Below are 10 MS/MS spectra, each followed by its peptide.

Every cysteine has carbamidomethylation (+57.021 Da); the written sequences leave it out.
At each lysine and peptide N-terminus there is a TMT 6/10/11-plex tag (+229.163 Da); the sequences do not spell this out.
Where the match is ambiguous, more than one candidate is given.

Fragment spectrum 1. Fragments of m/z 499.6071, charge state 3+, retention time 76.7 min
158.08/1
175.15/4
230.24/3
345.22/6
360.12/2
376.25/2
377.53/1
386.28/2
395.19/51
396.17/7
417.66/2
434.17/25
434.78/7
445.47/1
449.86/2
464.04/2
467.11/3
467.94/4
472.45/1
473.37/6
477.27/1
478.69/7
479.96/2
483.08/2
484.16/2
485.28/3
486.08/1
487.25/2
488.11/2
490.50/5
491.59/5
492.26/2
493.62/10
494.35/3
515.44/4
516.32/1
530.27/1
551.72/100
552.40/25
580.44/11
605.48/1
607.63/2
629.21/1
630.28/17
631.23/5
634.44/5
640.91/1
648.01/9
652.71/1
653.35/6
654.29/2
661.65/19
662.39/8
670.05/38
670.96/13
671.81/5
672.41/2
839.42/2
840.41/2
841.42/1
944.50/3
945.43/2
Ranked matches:
* GVEDKDGYR	near certain
Explained peaks: b6^2 551.72, y3 395.19, y5^2 434.17, b8^2 661.65, b4 630.28, b7^2 580.44, p-H2O^3 493.62, y3 M+1 396.17, b4 M+1 631.23, y1 175.15, b3 515.44, b5^2 494.35, b2 386.28, b3 M+1 516.32

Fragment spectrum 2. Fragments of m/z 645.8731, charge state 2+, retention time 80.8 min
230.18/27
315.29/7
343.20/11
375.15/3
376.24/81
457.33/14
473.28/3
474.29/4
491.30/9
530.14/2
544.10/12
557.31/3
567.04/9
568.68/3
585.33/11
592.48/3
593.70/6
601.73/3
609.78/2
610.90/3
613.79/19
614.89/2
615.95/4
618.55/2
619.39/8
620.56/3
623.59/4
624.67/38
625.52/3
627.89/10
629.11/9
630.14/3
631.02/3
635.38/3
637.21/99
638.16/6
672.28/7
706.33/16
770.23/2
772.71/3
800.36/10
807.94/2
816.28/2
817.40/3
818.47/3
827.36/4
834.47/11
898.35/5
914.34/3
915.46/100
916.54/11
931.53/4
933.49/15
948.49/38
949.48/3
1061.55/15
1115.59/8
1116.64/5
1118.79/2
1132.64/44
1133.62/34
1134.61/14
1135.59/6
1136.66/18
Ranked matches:
* LNQSQDK	near certain
Explained peaks: b6 915.46, p-H2O^2 637.21, y1 376.24, y6 948.49, y4 706.33, b2 457.33, b6 M+1 916.54, b1 343.20, b3 585.33, y5 834.47, b5 800.36, y2 491.30, y3 619.39, a1 315.29, b4 672.28, b6-NH3 898.35, y2-NH3 474.29, y6-NH3 931.53, a3 557.31, y5-NH3 817.40, y6 M+1 949.48, y2-H2O 473.28, y3 M+1 620.56

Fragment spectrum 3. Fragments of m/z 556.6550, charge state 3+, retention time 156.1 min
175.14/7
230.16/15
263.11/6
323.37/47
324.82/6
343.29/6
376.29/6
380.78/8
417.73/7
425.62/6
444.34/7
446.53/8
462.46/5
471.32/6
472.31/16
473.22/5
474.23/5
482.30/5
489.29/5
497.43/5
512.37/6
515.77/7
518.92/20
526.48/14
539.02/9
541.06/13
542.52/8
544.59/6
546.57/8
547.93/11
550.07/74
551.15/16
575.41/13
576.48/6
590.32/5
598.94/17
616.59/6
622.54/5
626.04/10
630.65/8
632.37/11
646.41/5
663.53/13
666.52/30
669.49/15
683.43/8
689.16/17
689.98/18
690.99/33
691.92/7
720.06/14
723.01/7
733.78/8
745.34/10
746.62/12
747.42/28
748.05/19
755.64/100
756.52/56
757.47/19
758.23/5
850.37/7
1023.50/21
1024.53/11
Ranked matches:
* LECLYDKLR	near certain
Explained peaks: y3^2 323.37, b7^2 690.99, b8^2 747.42, b6 1023.50, y6^2 518.92, y7^2 598.94, b2 472.31, y8^2 663.53, b6 M+1 1024.53, b3 632.37, b4 745.34, y4^2 380.78, y1 175.14, a2 444.34, b1 343.29, b6^2 512.37, y5^2 462.46, b2 M+1 473.22

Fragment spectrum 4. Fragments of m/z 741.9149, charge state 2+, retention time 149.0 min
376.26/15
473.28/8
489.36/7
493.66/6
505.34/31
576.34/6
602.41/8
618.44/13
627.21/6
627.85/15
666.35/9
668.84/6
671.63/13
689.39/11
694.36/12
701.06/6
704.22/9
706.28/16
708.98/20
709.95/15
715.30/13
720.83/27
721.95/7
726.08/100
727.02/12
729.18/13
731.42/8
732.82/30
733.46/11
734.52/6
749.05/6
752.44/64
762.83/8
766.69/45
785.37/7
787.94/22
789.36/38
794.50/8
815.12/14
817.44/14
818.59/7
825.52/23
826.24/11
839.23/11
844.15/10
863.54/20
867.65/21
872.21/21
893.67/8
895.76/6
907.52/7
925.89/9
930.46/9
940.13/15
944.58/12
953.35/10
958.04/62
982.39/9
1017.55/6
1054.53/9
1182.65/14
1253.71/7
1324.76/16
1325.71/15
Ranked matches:
* AQFLQLSQYR	very likely
Explained peaks: p-H2O^2 732.82, b5 817.44, y9 1182.65, b4 689.39, b6 930.46, y8 1054.53, y5 666.35, y6 794.50, y7 907.52, b5 M+1 818.59, b3 576.34, b7 1017.55

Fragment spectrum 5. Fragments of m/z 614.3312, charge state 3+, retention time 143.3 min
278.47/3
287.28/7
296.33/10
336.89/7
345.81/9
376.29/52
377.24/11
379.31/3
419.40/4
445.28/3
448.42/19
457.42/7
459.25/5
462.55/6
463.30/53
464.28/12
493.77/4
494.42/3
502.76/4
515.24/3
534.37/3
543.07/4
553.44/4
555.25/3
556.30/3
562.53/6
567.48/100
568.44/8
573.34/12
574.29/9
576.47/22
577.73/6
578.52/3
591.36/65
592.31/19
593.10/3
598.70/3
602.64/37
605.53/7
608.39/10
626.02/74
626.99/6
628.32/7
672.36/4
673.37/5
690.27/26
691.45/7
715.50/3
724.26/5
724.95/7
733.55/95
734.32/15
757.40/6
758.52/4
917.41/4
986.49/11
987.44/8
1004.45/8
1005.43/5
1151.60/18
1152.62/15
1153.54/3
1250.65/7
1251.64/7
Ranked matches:
* EGVIECSFVQSK	near certain
Explained peaks: b8-H2O^2 567.48, b11^2 733.55, b9^2 626.02, y3 591.36, y2 463.30, y1 376.29, b10^2 or y4 690.27, b8^2 576.47, y3 M+1 592.31, b8 1151.60, b8 M+1 1152.62, y2 M+1 464.28, y3-H2O 573.34, y1 M+1 377.24, b7-H2O 986.49, p-H2O^3 608.39, y3^2 296.33, y4^2 345.81, b7-H2O M+1 987.44, b7 1004.45, b4 628.32, b9 1250.65, b5 757.40, b7 M+1 1005.43, b6^2 459.25, y4-NH3 673.37, b6 917.41, b7^2 502.76, b7-H2O^2 493.77, y5^2 419.40, b5 M+1 758.52, b3 515.24, y2-H2O 445.28

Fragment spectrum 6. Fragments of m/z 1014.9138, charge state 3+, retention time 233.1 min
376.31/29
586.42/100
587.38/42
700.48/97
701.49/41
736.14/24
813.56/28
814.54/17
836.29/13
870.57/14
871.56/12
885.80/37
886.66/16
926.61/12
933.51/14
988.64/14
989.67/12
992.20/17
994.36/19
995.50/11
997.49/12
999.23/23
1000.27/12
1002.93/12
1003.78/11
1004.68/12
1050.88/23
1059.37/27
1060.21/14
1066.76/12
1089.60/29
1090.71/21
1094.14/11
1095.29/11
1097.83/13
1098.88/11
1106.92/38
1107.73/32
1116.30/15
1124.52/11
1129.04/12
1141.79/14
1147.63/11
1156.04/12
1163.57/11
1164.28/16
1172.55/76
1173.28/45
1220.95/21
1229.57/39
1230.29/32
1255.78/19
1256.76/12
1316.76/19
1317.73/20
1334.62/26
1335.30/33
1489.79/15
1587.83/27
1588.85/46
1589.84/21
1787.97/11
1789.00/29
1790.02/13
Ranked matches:
* GSLGGFGGAGVGGITAVTVNQSLLNPLK	very likely
Explained peaks: y3 586.42, y4 700.48, b24^2 1172.55, y3 M+1 587.38, y4 M+1 701.49, b25^2 1229.57, b23-H2O^2 1106.92, b19-H2O^2 885.80, y26^2 1335.30, y1 376.31, b11 1089.60, y5 813.56, b22^2 1059.37, b17 1587.83, b16-H2O^2 736.14, b11 M+1 1090.71, y9 1255.78, b14 1316.76, y5 M+1 814.54, y8 1141.79, b9 933.51, y9 M+1 1256.76, y6 926.61, b19 1787.97

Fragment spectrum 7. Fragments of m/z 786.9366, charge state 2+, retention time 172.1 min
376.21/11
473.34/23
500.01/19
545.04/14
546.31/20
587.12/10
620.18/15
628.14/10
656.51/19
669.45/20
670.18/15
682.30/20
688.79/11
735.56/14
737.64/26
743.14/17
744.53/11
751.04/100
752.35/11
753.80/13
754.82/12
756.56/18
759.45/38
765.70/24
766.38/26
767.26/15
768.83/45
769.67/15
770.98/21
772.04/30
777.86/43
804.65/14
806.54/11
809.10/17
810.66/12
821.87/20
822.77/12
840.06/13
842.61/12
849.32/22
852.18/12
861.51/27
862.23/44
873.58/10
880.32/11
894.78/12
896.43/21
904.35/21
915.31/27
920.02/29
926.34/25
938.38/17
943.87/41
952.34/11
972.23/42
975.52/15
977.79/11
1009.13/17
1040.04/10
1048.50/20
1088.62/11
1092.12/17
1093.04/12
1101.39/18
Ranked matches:
* GVVLAPYGPEWR	very likely
Explained peaks: p-H2O^2 777.86, b6 766.38, y7 904.35, b5 669.45, b6 M+1 767.26, y8 975.52, y9 1088.62, y4 587.12

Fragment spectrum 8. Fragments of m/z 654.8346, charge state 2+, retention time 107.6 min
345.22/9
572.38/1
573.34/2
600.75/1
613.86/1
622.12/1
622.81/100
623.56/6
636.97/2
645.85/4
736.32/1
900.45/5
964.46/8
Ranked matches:
* M[+15.9949]ETELDGLR	very likely
Explained peaks: y3 345.22, b6 964.46, p-H2O^2 645.85, b4 736.32

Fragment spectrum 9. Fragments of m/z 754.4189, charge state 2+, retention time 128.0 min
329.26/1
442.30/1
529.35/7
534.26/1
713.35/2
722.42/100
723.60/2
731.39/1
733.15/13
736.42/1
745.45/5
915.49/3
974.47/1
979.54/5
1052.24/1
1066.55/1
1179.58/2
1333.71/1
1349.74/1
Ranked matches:
* VLSSM[+15.9949]TDAVLAR	very likely
Explained peaks: b1 329.26, y10 1066.55, b11 1333.71, b2 442.30

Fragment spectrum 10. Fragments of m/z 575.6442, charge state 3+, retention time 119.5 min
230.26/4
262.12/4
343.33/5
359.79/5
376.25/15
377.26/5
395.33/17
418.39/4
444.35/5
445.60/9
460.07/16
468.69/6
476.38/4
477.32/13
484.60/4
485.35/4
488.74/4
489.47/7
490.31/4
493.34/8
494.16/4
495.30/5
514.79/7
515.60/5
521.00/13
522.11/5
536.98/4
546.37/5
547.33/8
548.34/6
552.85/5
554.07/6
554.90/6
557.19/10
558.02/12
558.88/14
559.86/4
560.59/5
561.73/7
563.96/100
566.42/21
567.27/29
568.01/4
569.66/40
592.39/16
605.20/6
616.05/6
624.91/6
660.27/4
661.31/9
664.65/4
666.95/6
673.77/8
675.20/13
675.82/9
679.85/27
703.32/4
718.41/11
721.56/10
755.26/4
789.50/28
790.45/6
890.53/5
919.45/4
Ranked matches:
* GFGNIATNEDTK	near certain
Explained peaks: p-H2O^3 569.66, b9^2 567.27, b6 789.50, b6^2 395.33, y3 592.39, y1 376.25, y2 477.32, b11^2 675.20, b5 718.41, y4 721.56, b6 M+1 790.45, b10^2 624.91, b7 890.53, y1 M+1 377.26

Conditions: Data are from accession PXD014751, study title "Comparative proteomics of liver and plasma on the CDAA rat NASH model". Origin (species): Rattus norvegicus. Rats were fed a choline-deficient L-amino acid-defined (CDAA) diet with cholesterol to induce NASH or a choline-supplemented (CSAA) control diet, and liver and plasma were profiled by TMT proteomics at 12 weeks to find fibrosis-predictive plasma biomarkers. Healthy and diseased animals were distributed equally across TMT plexes, and the results were integrated with liver RNA-Seq and histology. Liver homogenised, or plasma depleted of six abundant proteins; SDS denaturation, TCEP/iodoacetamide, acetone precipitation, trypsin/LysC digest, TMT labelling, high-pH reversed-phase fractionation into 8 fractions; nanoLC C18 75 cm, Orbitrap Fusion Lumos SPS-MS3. The sample: strain: Han Wistar (RjHan:WI); time: 12 weeks on diet; diet: CDAA and CSAA animals mixed in one TMT plex. enzyme=trypsin. Fragmentation by CID; spectra measured on Orbitrap Fusion Lumos. Low-resolution MS/MS; allow 0.5 m/z on fragment masses.